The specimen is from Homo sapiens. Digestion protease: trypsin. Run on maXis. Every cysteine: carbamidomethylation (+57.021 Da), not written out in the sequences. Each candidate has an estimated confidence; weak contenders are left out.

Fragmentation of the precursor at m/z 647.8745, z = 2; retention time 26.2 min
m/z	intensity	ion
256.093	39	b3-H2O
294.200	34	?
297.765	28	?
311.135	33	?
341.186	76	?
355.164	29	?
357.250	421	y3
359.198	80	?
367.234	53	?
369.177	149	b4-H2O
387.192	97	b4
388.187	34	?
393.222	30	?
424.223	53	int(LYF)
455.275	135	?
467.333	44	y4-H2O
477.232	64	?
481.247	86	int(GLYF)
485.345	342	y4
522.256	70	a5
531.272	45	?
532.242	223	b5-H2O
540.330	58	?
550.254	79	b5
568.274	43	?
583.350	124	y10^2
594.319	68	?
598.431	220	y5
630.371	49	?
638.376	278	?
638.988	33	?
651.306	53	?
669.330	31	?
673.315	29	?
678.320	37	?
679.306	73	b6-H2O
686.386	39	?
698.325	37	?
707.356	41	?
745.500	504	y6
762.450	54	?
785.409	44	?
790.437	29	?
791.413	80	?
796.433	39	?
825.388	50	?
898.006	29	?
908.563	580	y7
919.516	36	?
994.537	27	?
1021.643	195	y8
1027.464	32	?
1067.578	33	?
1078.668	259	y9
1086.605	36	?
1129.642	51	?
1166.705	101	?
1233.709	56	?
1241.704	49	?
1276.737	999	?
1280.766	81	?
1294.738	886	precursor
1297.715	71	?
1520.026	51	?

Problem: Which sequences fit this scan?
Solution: Q(+0.98)SGLYFIKPLK
Posterior probability: 98%

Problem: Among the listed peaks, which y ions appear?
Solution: y3, y4, y5, y6, y7, y8, y9 and y10.

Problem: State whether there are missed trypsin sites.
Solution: Count: 0.

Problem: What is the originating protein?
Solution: Fibrinogen gamma chain (FGG, P02679), residues 189 to 199.

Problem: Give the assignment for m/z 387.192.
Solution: The ion observed at m/z 387.192 is b4. It represents the first 4 residues (QSGL), charge 1+.